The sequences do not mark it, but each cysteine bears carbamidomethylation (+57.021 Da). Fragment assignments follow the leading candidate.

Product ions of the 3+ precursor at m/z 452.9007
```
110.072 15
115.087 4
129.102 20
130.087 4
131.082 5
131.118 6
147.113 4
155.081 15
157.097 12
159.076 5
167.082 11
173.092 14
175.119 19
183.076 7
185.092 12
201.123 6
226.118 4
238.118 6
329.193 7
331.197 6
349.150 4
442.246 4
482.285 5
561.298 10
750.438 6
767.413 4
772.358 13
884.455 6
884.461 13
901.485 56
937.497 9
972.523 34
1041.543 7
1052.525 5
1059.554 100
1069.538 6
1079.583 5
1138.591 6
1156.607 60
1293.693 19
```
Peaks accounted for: 1059.554 -> y10, 1156.607 -> y11, 901.485 -> y8, 972.523 -> y9, 175.119 -> y1, 173.092 -> a2, 884.461 -> y8-NH3, 157.097 -> int PS-CO, 185.092 -> int PS, 167.082 -> int PS-H2O, 561.298 -> y5, 183.076 -> b2-H2O, 1041.543 -> y10-H2O, 1138.591 -> y11-H2O, 131.082 -> int SA-CO, 159.076 -> int SA
Proposed sequence: EAPSAPSRPTSTR
P(correct): 99%
Other possibilities: n/a
Formula: C55H93N19O21 | Precursor mass error: +0.7 ppm | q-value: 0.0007 | Neutral mass: 1355.680 Da | Order not shown by the fragments: E1-A2, P6-R8, P9-T12

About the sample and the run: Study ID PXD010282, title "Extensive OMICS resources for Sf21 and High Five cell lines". Organisms in this study: Spodoptera frugiperda and Trichoplusia ni. Sample conditions: strain: Sf21; material: cells; extract: tryptic peptides, high pH reversed-phase prefractionated; method: MaxQuant Andromeda peak list, HCD FTMS. Enzyme used for proteolysis: trypsin. Where isotope peaks gave a fragment's charge, it was converted to its singly charged m/z.